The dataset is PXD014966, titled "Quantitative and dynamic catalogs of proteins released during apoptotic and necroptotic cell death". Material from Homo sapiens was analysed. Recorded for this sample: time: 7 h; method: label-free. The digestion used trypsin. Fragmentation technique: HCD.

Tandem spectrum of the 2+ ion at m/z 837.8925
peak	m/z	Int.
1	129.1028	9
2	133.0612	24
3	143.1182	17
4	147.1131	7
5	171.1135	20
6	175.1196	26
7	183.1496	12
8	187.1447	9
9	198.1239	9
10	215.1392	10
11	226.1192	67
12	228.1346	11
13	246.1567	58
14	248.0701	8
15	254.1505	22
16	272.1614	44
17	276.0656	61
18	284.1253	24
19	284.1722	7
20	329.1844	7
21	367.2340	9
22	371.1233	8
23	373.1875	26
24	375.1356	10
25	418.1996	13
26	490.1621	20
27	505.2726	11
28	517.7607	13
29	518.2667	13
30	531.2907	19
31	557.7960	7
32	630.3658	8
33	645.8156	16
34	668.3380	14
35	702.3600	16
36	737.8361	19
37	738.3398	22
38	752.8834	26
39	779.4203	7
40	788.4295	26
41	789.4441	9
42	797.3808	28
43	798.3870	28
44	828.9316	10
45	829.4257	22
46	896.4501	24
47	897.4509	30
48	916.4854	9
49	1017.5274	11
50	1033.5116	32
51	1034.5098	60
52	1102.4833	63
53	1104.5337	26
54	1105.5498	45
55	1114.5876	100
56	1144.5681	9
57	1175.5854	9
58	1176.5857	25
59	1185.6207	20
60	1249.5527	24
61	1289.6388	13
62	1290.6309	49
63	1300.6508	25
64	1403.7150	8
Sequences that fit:
1. DC[+57.0215]VDAPTQGTVLGDAR 0.99
Modifications: carbamidomethylation on C2
Molecular formula: C67H111N21O27S
Theoretical neutral mass: 1673.7679 Da
Precursor error: +1.5 ppm
Explained intensity: 30%
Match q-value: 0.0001
Protein match: Large neutral amino acids transporter small subunit 3 (SLC43A1, O75387)
Order not shown by the fragments: D1-C2, G9-T10, L12-D14
Peak annotations: 175.1196 = y_1 | 246.1567 = y_2 | 248.0701 = a_2 | 276.0656 = b_2 | 284.1253 = internal DAP | 375.1356 = b_3 | 490.1621 = b_4 | 531.2907 = y_5 | 557.7960 = y_11(2+) | 630.3658 = y_6 | 788.4295 = y_8 | 916.4854 = y_9 | 1017.5274 = y_10 | 1114.5876 = y_11 | 1185.6207 = y_12 | 1300.6508 = y_13
Another precursor seems to contribute: GITINAAHVEYSTAAR, charge 2, m/z 837.44; its peaks: 171.1135 = b_2 | 272.1614 = b_3 | 505.2726 = y_5 | 668.3380 = y_6 | 797.3808 = y_7 | 896.4501 = y_8 | 1033.5116 = y_9 | 1175.5854 = y_11